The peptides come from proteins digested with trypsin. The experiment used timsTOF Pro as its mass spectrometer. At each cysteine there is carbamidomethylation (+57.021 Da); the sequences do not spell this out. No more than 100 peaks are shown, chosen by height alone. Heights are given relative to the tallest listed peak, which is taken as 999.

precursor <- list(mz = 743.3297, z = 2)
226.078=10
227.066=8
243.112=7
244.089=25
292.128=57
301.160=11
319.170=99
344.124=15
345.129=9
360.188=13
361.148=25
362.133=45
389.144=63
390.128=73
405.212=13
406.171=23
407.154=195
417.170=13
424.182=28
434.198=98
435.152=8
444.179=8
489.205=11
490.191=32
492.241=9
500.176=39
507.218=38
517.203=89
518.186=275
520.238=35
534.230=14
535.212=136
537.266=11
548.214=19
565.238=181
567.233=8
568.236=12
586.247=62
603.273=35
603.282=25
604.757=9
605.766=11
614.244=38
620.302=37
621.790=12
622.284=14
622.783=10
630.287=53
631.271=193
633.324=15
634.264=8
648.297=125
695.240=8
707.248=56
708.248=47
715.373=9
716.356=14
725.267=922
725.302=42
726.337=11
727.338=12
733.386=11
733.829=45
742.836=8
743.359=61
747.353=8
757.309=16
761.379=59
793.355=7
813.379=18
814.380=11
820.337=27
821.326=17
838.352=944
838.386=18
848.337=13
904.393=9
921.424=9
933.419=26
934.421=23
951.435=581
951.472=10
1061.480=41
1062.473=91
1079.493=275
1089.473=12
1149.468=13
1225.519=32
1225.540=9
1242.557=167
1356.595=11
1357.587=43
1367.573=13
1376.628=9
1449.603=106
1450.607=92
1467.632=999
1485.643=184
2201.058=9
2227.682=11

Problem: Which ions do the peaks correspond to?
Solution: 226.078 = b2-H2O; 227.066 = b2-NH3; 244.089 = b2; 292.128 = int(YQ); 301.160 = y3-H2O; 319.170 = y3; 389.144 = b3-H2O; 390.128 = b3-NH3; 405.212 = int(YQL); 407.154 = b3; 417.170 = y4-NH3; 434.198 = y4; 507.218 = a4; 517.203 = b4-H2O; 518.186 = b4-NH3; 520.238 = int(DYQL); 535.212 = b4; 548.214 = y5-NH3; 565.238 = y5; 620.302 = a5; 630.287 = b5-H2O; 631.271 = b5-NH3; 648.297 = b5; 725.267 = y6; 733.386 = a6; 761.379 = b6; 820.337 = y7-H2O; 821.326 = y7-NH3; 838.352 = y7; 933.419 = y8-H2O; 934.421 = y8-H2O+i; 951.435 = y8; 1061.480 = y9-H2O; 1062.473 = y9-NH3; 1079.493 = y9; 1149.468 = b9-H2O; 1225.519 = y10-NH3; 1242.557 = y10; 1357.587 = y11; 1485.643 = parent

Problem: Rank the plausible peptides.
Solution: QDYQLLCMDGSR, probability 0.99